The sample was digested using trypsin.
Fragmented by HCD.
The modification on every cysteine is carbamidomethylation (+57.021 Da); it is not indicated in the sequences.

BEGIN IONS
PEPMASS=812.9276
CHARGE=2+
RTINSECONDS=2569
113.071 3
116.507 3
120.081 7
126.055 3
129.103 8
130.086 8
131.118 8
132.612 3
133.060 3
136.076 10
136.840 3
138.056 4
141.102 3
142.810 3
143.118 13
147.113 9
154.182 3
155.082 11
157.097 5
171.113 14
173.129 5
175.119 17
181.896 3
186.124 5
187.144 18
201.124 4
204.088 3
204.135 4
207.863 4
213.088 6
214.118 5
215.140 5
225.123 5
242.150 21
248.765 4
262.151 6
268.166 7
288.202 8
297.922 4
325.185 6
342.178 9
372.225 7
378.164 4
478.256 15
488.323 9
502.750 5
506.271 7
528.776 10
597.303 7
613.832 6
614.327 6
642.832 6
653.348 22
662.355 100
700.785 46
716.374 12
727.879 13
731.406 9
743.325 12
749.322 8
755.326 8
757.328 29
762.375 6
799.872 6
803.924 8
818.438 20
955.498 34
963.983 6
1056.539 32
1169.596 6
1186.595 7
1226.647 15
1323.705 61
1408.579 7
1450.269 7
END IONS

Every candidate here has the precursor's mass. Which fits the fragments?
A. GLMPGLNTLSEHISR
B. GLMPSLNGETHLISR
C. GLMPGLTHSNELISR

C, that is, GLMPGLTHSNELISR. Matched b and y ions stand at 10 for A, 9 for B and 15 for C.

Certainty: very high
Marked peaks:
175.119: y1
262.151: y2
488.323: y4
731.406: y6
818.438: y7
955.498: y8
478.256: y8^2
1056.539: y9
528.776: y9^2
1226.647: y11
613.832: y11^2
1323.705: y12
662.355: y12^2
727.879: y13^2
171.113: b2
653.348: y12-18^2
143.118: a2
803.924: parent-18^2
155.082: int PG
173.129: int IS-28
187.144: int LT-28
201.124: int IS
215.140: int LT
268.166: int PGL
506.271: int PGLTH